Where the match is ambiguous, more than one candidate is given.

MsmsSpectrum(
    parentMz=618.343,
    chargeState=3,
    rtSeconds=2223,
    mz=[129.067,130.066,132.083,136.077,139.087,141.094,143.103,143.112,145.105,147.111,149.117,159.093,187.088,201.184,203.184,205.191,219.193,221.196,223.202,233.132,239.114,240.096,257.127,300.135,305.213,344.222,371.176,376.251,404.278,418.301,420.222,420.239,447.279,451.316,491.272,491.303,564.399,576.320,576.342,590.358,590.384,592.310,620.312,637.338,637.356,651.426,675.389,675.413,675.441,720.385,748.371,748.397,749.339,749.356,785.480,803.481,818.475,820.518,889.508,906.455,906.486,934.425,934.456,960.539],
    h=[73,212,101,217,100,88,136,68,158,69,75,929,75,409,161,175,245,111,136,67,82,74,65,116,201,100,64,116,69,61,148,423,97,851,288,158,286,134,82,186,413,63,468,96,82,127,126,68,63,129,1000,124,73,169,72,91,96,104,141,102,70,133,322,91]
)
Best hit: [iTRAQ8plex]-DAEQWVQQLK[iTRAQ8plex] (99%)
Calculated mass: 1852.0304 Da; Intensity explained: 45%; Bond coverage: 8 of 9; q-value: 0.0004; Protein: Src kinase-associated phosphoprotein 2 (SKAP2, A0ABI7Y5G1); Order not fixed by the main ion series: none
Ion assignments:
- W immonium, 159.09
- whole tag, 305.21
- b1, 420.24
- y1, 451.32
- b2, 491.27
- y2, 564.40
- b3, 620.31
- y3-17, 675.44
- b4, 748.37
- y4-17, 803.48
- y4, 820.52
- a5, 906.46
- b5, 934.46

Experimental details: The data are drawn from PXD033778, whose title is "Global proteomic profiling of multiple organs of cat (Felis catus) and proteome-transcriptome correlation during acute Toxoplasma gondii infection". Sampled organism(s): Felis catus. Experimental condition: time: 7 days post-infection. Protease for the digest: trypsin. Acquired on TripleTOF 5600.